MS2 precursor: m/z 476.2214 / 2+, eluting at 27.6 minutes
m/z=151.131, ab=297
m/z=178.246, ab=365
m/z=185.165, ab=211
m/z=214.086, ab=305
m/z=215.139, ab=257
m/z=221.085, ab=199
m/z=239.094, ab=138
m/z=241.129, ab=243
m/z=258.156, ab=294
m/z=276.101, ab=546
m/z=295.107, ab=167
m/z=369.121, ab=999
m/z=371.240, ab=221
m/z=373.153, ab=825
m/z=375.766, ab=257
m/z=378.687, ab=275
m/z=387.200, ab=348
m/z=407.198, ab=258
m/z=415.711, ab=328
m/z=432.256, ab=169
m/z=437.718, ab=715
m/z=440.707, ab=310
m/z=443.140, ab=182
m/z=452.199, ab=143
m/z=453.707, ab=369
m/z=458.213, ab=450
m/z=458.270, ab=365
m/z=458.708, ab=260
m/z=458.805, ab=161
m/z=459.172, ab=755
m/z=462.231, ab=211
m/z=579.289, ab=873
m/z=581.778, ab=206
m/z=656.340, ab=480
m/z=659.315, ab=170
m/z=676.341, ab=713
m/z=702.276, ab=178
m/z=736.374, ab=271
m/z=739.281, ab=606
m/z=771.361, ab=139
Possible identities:
  VLDHNPPGC - confident
Modifications: none; Elemental formula: C40H62N12O13S; Calculated mass: 950.4280 Da; Intensity explained: 36%; Cleavages seen: 5 of 8; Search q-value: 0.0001; Source protein: Mitotic spindle assembly checkpoint protein MAD2B (MAD2L2, Q9UI95); Protein's organism: Homo sapiens; Precursor neutral mass: 950.428 Da; Order not fixed by the main ion series: V1-L2, D3-N5
Assignments:
m/z=151.131, ab=297, id=?
m/z=178.246, ab=365, id=?
m/z=185.165, ab=211, id=a2
m/z=214.086, ab=305, id=?
m/z=215.139, ab=257, id=?
m/z=221.085, ab=199, id=?
m/z=239.094, ab=138, id=?
m/z=241.129, ab=243, id=?
m/z=258.156, ab=294, id=?
m/z=276.101, ab=546, id=y3
m/z=295.107, ab=167, id=?
m/z=369.121, ab=999, id=?
m/z=371.240, ab=221, id=?
m/z=373.153, ab=825, id=y4
m/z=375.766, ab=257, id=?
m/z=378.687, ab=275, id=b7-NH3++
m/z=387.200, ab=348, id=b7++
m/z=407.198, ab=258, id=b8-NH3++
m/z=415.711, ab=328, id=b8++
m/z=432.256, ab=169, id=?
m/z=437.718, ab=715, id=?
m/z=440.707, ab=310, id=?
m/z=443.140, ab=182, id=?
m/z=452.199, ab=143, id=?
m/z=453.707, ab=369, id=?
m/z=458.213, ab=450, id=?
m/z=458.270, ab=365, id=?
m/z=458.708, ab=260, id=?
m/z=458.805, ab=161, id=?
m/z=459.172, ab=755, id=?
m/z=462.231, ab=211, id=?
m/z=579.289, ab=873, id=b5
m/z=581.778, ab=206, id=?
m/z=656.340, ab=480, id=?
m/z=659.315, ab=170, id=b6-NH3
m/z=676.341, ab=713, id=b6
m/z=702.276, ab=178, id=?
m/z=736.374, ab=271, id=?
m/z=739.281, ab=606, id=y7
m/z=771.361, ab=139, id=?

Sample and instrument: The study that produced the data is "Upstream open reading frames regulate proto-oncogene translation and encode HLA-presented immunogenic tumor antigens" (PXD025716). The specimen is from Homo sapiens. Recorded for this sample: material: CD34-enriched hematopoietic progenitor cells from mobilized blood; clinical group: benign (no hematological malignancy); extract: HLA class I peptides (W6/32 immunoaffinity); method: nano-LC-MS/MS, Orbitrap Fusion Lumos, CID, positive. These are peptides measured without any protease digest. Ion dissociation was performed by CID.